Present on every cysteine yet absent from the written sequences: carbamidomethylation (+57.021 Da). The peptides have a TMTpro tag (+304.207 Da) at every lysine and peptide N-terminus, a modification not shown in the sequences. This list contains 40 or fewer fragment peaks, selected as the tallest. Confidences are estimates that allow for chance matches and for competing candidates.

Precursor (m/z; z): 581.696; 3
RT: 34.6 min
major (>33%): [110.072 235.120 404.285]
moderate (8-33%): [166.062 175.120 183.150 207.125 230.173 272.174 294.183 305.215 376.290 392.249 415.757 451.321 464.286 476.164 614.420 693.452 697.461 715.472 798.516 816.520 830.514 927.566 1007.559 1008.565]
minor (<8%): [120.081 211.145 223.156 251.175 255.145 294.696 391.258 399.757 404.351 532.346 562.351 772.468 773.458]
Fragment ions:
ion	m/z
y1 +K	451.321
y3 +LE	693.452
y4 +H	830.514
y4++	415.757
y5 +P	927.566
y5++	464.286
b1 +V	404.285
b3 +PL	614.420
b4 +T	715.472
b5 +T	816.520
y2-H2O	562.351
b4-H2O	697.461
b5-H2O	798.516
a1	376.290
internal PL-CO	183.150
internal PH-CO	207.125
internal PL	211.145
internal PH	235.120
imm(H)	110.072
cleaved tag	305.215
Leading candidate: VPLTTPHLEK, probability 99%
Theoretical neutral mass: 1742.0588 Da
Intensity explained: 71%
From protein: Elongator complex protein 1 (Elp1, Q7TT37)
Species: Mus musculus
Observed mass: 1742.066 Da
Order taken from the database: P2-L3, L8-E9

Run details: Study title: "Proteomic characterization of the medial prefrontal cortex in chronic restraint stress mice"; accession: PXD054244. Species of origin: Mus musculus. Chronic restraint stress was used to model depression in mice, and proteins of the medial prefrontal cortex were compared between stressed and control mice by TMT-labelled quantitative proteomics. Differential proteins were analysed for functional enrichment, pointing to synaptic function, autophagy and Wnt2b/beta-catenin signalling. Experimental condition: material: medial prefrontal cortex. Protein digestion was performed with trypsin. For these measurements the instrument was Orbitrap Fusion Lumos.